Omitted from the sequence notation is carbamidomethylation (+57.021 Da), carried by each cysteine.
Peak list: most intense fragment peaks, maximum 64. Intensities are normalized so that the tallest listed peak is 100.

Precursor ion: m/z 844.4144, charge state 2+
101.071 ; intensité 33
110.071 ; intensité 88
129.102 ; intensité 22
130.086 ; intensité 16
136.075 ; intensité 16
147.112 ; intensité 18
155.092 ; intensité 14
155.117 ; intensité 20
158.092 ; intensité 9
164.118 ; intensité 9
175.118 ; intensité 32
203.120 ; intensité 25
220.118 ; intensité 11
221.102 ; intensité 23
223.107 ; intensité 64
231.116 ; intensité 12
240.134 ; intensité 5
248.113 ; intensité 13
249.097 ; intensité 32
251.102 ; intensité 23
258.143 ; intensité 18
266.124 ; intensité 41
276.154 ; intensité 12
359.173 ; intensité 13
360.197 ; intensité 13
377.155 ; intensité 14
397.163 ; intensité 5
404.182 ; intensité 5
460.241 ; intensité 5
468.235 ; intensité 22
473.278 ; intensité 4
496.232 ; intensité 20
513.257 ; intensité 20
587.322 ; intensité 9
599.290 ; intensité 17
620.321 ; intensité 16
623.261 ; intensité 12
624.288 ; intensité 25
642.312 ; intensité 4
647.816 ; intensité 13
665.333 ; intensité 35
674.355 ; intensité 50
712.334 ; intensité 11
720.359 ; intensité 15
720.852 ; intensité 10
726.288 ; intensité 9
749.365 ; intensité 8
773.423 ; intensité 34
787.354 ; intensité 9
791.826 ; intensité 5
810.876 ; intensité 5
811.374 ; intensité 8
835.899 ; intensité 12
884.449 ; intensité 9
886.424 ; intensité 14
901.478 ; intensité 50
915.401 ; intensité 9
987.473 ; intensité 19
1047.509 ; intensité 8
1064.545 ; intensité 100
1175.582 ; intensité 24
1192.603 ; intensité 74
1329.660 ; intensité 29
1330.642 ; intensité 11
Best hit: VMQHQYQVSNLGQR
Estimated probability: 99%
Mods: none
Calculated mass: 1686.8260 Da
Intensity explained: 63%
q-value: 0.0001
Organism: Homo sapiens
Residues whose order the peaks leave open: V1-M2, G12-Q13
Fragment matches: 101.071: immonium Q, 110.071: immonium H, 136.075: immonium Y, 158.092: y(1)-NH3, 175.118: y(1), 203.120: a(2), 231.116: b(2), 266.124: int QH, 359.173: b(3), 360.197: y(3), 397.163: int MQH, 468.235: a(4), 473.278: y(4), 496.232: b(4), 587.322: y(5), 624.288: b(5), 665.333: y(11)^2, 674.355: y(6), 720.359: y(12)-H2O^2, 720.852: y(12)-NH3^2, 773.423: y(7), 787.354: b(6), 835.899: precursor-NH3^2, 884.449: y(8)-NH3, 901.478: y(8), 915.401: b(7), 1047.509: y(9)-NH3, 1064.545: y(9), 1175.582: y(10)-NH3, 1192.603: y(10), 1329.660: y(11)

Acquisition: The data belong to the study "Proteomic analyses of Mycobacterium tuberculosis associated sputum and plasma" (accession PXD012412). Species in the dataset: Mycobacterium tuberculosis and Homo sapiens. Digest: trypsin. Acquired on Q Exactive with HCD.